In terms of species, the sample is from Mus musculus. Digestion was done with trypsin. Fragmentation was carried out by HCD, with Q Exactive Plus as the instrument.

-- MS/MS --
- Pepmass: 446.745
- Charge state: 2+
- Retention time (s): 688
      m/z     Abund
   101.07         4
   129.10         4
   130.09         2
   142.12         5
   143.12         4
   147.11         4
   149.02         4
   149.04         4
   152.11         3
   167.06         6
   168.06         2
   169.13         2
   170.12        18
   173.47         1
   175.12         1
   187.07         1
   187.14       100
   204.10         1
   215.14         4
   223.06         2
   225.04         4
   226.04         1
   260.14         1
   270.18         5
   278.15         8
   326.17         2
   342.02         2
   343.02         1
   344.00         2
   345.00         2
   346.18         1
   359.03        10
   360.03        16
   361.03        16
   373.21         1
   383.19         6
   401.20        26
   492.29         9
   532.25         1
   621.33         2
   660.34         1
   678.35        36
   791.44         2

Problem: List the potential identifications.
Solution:
1. TIGEK[+86.0368]MK (prob. 90%)

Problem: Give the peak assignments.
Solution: 187.14 -> a(2)+; 678.35 -> y(5)+; 401.20 -> b(4)+; 492.29 -> y(3)+; 278.15 -> y(2)+; 383.19 -> b(4)-H2O+; 215.14 -> b(2)+; 147.11 -> y(1)+; 129.10 -> y(1)-H2O+; 791.44 -> y(6)+; 130.09 -> y(1)-NH3+; 621.33 -> y(4)+; 660.34 -> y(5)-H2O+; 346.18 -> int(K[+86.0368]M); 187.07 -> int(GE); 373.21 -> a(4)+; 260.14 -> y(2)-H2O+; 532.25 -> int(GEK[+86.0368]M)

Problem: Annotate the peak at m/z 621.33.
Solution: You are looking at y(4)+ at m/z 621.33, which corresponds to the last 4 residues (EKMK), charge 1+.

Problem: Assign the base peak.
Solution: m/z 187.14 is assigned as a(2)+, that is, the first 2 residues (TI), charge 1+, minus CO.

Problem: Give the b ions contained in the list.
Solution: b2 and b4.

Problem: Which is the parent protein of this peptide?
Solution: Serine--tRNA ligase, cytoplasmic (Sars1, P26638), residues 63 to 69 (shared; other genes: 1).